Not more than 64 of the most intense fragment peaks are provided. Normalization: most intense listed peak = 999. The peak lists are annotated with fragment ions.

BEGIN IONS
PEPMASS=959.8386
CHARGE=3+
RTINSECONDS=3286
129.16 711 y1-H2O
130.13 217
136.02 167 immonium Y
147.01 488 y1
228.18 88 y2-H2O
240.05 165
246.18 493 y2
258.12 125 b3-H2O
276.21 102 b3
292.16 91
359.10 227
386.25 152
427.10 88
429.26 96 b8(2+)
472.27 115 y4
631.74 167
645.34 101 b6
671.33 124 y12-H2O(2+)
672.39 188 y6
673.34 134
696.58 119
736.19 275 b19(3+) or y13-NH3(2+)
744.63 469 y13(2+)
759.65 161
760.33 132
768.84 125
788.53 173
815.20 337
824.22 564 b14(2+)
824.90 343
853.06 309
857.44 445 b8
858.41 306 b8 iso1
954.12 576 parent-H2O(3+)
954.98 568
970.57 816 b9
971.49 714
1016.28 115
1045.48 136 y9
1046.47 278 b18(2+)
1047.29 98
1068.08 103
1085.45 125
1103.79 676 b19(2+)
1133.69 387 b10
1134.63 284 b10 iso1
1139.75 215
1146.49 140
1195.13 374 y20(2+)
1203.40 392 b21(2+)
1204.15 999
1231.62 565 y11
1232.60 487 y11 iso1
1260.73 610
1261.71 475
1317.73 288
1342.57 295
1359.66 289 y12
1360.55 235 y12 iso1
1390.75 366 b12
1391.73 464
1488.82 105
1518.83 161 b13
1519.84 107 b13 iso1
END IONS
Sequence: FGAVNRVIIYQEKQGEEEDAEIIVK
Certainty: 0.99
PTMs: none
Elemental formula: C128H205N33O42
Monoisotopic mass: 2876.4920 Da
Mass error: +0.7 ppm
Intensity explained: 57%
Bonds covered: 15 of 24
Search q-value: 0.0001

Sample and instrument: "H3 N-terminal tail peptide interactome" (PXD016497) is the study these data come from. organism=Xenopus laevis. Recorded for this sample: material: egg extract; extract: biotinylated H3.3 N-terminal tail peptide pull-down, streptavidin beads. Protease used: trypsin. Acquisition: HCD on Orbitrap Fusion. Low-resolution MS/MS; allow 0.5 m/z on fragment masses.